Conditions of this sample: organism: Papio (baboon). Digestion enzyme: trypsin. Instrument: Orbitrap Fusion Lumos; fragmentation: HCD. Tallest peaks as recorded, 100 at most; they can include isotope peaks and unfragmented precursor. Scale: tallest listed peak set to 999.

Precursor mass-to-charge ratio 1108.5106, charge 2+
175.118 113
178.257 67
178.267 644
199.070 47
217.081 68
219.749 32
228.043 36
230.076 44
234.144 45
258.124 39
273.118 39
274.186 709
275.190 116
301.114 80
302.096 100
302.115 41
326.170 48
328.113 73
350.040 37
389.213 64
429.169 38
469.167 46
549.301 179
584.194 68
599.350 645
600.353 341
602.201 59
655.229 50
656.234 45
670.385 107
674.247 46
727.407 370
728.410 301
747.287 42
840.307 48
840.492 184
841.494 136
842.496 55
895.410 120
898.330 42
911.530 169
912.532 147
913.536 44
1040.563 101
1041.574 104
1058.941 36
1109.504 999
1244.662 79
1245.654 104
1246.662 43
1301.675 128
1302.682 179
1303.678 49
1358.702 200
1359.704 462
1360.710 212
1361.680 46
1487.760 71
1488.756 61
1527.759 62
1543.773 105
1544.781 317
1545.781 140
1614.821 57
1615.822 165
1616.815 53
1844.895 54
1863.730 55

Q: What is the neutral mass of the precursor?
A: From (m/z − 1.00728) × 2 we get 2215.007 Da.

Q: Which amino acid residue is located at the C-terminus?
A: Arginine [R].

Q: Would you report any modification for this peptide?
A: No modification to report.

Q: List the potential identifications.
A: DGEAGGDAGQGGGFEALGAPLDVR, 99%

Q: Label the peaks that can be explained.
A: 175.118 y1, 230.076 int GGD, 274.186 y2, 275.190 y2 M+1, 301.114 int AGGD, 302.096 b3, 326.170 int PLD, 389.213 y3, 469.167 b6-H2O, 584.194 b7-H2O, 599.350 y5, 600.353 y5 M+1, 602.201 b7, 655.229 b8-H2O, 670.385 y6, 727.407 y7, 728.410 y7 M+1, 840.307 b10-H2O, 840.492 y8, 841.494 y8 M+1, 842.496 y8 M+2, 911.530 y9, 912.532 y9 M+1, 913.536 y9 M+2, 1040.563 y10, 1041.574 y10 M+1, 1244.662 y12, 1301.675 y13, 1302.682 y13 M+1, 1303.678 y13 M+2, 1358.702 y14, 1543.773 y16, 1614.821 y17

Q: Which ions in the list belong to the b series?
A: b3 and b7.